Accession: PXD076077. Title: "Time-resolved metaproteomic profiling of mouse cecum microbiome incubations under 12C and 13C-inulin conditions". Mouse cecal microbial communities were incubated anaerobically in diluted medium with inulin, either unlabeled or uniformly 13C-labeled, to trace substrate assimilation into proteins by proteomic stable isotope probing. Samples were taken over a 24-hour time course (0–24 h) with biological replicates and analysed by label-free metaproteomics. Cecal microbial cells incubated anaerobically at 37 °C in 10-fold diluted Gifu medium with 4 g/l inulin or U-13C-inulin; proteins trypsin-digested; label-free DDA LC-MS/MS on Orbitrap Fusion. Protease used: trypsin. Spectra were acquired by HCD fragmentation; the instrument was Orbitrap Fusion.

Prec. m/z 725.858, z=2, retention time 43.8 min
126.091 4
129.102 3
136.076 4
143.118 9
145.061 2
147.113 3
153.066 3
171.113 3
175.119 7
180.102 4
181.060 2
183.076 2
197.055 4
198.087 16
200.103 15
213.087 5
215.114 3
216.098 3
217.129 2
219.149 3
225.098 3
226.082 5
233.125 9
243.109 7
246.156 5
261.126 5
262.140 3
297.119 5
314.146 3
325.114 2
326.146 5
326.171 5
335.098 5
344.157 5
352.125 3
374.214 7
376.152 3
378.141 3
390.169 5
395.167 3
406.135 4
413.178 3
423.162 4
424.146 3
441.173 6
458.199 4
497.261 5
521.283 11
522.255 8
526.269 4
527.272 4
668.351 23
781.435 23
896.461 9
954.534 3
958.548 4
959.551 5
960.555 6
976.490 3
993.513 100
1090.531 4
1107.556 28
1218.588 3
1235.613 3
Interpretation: GSAQNPDIFFQAR
Match probability: 99%
Other possibilities: nothing close
Calculated mass: 1449.7001 Da
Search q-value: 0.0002
Observed mass: 1449.701 Da
Residues the ladder does not order: G1-S2
Marked peaks:
126.091 4 ?
129.102 3 ?
136.076 4 ?
143.118 9 ?
145.061 2 b2
147.113 3 ?
153.066 3 ?
171.113 3 ?
175.119 7 y1
180.102 4 ?
181.060 2 ?
183.076 2 ?
197.055 4 ?
198.087 16 b3-H2O
200.103 15 internal AQ
213.087 5 internal PD
215.114 3 internal QN-CO
216.098 3 b3
217.129 2 ?
219.149 3 ?
225.098 3 ?
226.082 5 ?
233.125 9 ?
243.109 7 internal QN
246.156 5 y2
261.126 5 ?
262.140 3 ?
297.119 5 ?
314.146 3 internal AQN
325.114 2 ?
326.146 5 b4-H2O
326.171 5 internal PDI
335.098 5 ?
344.157 5 b4
352.125 3 ?
374.214 7 y3
376.152 3 ?
378.141 3 ?
390.169 5 ?
395.167 3 ?
406.135 4 ?
413.178 3 ?
423.162 4 ?
424.146 3 ?
441.173 6 b5-NH3
458.199 4 b5
497.261 5 y8 2+
521.283 11 y4
522.255 8 ?
526.269 4 ?
527.272 4 ?
668.351 23 y5
781.435 23 y6
896.461 9 y7
954.534 3 ?
958.548 4 ?
959.551 5 ?
960.555 6 ?
976.490 3 y8-NH3
993.513 100 y8
1090.531 4 y9-NH3
1107.556 28 y9
1218.588 3 y10-NH3
1235.613 3 y10